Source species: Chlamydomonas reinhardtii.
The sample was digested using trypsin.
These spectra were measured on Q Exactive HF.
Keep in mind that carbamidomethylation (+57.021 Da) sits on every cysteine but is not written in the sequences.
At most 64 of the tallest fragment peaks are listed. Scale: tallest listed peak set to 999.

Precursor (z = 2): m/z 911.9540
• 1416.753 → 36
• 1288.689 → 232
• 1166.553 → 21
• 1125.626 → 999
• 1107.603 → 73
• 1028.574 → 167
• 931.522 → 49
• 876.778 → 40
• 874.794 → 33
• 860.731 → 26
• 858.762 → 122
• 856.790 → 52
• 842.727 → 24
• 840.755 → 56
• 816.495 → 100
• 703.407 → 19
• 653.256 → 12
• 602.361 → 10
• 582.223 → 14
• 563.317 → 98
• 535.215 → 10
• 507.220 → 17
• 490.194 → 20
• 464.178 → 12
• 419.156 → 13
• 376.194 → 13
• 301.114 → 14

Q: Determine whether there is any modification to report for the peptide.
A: Yes, modified as follows: deamidation on N3.

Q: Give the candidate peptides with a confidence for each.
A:
1) YAN(+0.98)GGAYPPDLTLISGGR: 0.90

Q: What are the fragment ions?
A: 1125.626 -> y11; 1288.689 -> y12; 1028.574 -> y10; 816.495 -> y8; 563.317 -> y11^2; 931.522 -> y9; 1416.753 -> y14; 703.407 -> y7; 507.220 -> a6; 301.114 -> internal AN(+0.98)GG; 376.194 -> y4; 464.178 -> b5; 535.215 -> b6; 602.361 -> y6

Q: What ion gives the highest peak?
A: The ion observed at m/z 1125.626 is y11. It represents the last 11 residues (PPDLTLISGGR), charge 1+.